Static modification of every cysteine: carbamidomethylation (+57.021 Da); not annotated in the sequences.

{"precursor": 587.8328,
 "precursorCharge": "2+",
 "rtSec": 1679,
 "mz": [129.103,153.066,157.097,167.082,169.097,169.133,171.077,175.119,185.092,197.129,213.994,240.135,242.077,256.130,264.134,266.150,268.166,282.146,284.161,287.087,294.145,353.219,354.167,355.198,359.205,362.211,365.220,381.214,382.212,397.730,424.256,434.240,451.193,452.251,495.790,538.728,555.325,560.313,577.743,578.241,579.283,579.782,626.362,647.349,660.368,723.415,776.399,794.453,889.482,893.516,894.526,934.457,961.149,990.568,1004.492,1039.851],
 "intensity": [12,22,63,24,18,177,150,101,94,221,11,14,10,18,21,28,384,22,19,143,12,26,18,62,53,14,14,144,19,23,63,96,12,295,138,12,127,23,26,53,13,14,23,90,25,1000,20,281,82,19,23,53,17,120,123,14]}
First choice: PSPVAPAPVPSR
ID confidence: very high, 99%
Formula: C53H87N15O15; Mass error: +0.4 ppm; Matched intensity: 78%; Source protein: Jupiter microtubule associated homolog 1 (JPT1, Q9UK76)
Identified fragments: {"723.415": "y7", "268.166": "internal-PVA", "452.251": "b5", "794.453": "y8", "197.129": "internal-PV", "169.133": "internal-PV-CO", "381.214": "b4", "495.790": "y10++", "555.325": "y5", "990.568": "y10", "175.119": "y1", "434.240": "b5-H2O", "185.092": "b2", "157.097": "a2", "424.256": "a5", "355.198": "internal-SPVA", "359.205": "y3", "266.150": "internal-PAP", "353.219": "a4", "167.082": "b2-H2O", "397.730": "y8++", "626.362": "y6", "282.146": "b3", "264.134": "b3-H2O", "284.161": "internal-SPV", "893.516": "y9", "169.097": "internal-AP", "365.220": "internal-PVAP", "362.211": "y7++", "240.135": "internal-APA"}

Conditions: The specimen is from Homo sapiens. Fragmentation was done with HCD.